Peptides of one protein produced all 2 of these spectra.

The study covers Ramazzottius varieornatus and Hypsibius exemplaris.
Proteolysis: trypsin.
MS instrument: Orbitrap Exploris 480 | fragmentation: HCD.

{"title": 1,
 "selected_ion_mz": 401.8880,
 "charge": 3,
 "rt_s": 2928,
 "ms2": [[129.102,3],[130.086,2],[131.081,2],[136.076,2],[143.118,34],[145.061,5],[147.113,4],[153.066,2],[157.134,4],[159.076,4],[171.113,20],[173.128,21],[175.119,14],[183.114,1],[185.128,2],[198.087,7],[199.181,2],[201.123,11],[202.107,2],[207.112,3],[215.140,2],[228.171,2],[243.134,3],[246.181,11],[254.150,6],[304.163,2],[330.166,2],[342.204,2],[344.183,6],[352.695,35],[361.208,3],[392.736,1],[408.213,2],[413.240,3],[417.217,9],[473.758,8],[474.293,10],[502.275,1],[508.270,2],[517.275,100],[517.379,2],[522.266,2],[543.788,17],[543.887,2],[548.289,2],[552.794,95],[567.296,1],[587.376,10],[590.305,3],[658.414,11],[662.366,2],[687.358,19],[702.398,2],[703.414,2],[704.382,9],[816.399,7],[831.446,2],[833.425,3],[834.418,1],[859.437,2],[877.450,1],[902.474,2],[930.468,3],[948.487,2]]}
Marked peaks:
int(AS-CO): 131.081
a2: 143.118
int(AS): 159.076
b2: 171.113
int(SL-CO): 173.128
y1: 175.119
int(SL-H2O): 183.114
int(SL): 201.123
int(LE-CO): 215.140
int(LE): 243.134
y2: 304.163
int(SLE): 330.166
y5-NH3^2+: 344.183
y5^2+: 352.695
y6-H2O^2+: 408.213
y6^2+: 417.217
y7^2+: 473.758
y8-H2O^2+: 508.270
y8^2+: 517.275
y9-H2O^2+: 543.788
y9^2+: 552.794
y4-NH3: 590.305
y5-NH3: 687.358
y5: 704.382
y6-NH3: 816.399
y6: 833.425
Proposed sequence: VASLEPFRER (confident, 99%)

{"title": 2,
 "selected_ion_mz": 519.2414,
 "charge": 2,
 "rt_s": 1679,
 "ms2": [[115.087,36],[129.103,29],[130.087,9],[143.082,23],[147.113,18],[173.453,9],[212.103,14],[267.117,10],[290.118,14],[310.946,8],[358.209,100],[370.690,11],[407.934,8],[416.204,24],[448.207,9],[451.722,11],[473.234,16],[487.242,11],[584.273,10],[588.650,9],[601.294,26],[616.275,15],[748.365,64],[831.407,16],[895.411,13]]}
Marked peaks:
a2: 115.087
y1-H2O: 129.103
y1-NH3: 130.087
b2: 143.082
y1: 147.113
int(PN): 212.103
b3: 290.118
y3: 358.209
y7-CH4SO^2+: 416.204
y7^2+: 448.207
y4: 473.234
prec-CH4SO^2+: 487.242
y5-NH3: 584.273
y5: 601.294
b6-CH4SO: 616.275
y6: 748.365
y7-CH4SO: 831.407
y7: 895.411
Proposed sequence: AAM(ox)FQDPNK (confident, 99%)

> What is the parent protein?
Catalase (RvY_15726-1, A0A1D1VXF6, Ramazzottius varieornatus).

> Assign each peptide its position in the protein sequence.
VASLEPFRER (57-66), AAMFQDPNK (143-151).

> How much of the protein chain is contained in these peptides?
A total of 19 of 749 residues (3%).